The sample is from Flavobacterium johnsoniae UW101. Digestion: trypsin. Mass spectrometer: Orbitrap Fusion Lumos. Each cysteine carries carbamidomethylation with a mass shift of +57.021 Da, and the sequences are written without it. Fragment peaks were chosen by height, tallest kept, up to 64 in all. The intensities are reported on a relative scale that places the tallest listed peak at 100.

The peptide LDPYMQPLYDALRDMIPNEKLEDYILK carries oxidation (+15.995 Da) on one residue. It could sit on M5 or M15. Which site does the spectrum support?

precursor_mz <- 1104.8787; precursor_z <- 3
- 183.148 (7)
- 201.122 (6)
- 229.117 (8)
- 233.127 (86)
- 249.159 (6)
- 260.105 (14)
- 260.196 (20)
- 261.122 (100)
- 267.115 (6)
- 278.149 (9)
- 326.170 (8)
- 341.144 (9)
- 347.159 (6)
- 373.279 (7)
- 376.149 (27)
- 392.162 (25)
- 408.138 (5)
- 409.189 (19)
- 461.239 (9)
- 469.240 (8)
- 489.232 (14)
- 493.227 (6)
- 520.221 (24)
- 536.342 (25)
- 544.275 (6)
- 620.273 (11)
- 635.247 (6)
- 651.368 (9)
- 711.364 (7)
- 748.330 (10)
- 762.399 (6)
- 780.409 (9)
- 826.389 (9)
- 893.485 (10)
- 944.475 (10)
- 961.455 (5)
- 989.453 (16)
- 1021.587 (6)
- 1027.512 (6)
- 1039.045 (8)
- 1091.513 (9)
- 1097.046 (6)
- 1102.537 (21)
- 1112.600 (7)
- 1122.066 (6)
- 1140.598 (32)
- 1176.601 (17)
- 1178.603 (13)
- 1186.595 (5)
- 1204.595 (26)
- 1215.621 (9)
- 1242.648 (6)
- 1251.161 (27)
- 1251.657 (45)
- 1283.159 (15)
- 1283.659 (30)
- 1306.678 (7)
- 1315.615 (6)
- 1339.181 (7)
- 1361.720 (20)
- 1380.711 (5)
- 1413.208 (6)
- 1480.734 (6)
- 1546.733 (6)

Modification site M15, peptide LDPYMQPLYDALRDM(+15.99)IPNEKLEDYILK. A fit to b5 at 620.273, b6 at 748.330 and y21^2 at 1283.159 is obtained with M15 and not with M5.

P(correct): 0.99
Labelled peaks:
- 201.122: a2
- 229.117: b2
- 260.196: y2
- 326.170: b3
- 341.144: int(PNE)
- 373.279: y3
- 376.149: int(DPY)
- 392.162: int(PYM)
- 408.138: int(EDY)
- 461.239: a4
- 469.240: int(PNEK)
- 489.232: b4
- 520.221: int(PYMQ)
- 536.342: y4
- 620.273: b5
- 651.368: y5
- 711.364: int(PNEKLE)
- 748.330: b6
- 762.399: y6-H2O
- 780.409: y6
- 893.485: y7
- 1021.587: y8
- 1039.045: y17^2
- 1251.161: y21-CH4SO^2
- 1251.657: y21-CH4SO^2+i
- 1283.159: y21^2
- 1283.659: y21^2+i
- 1361.720: y11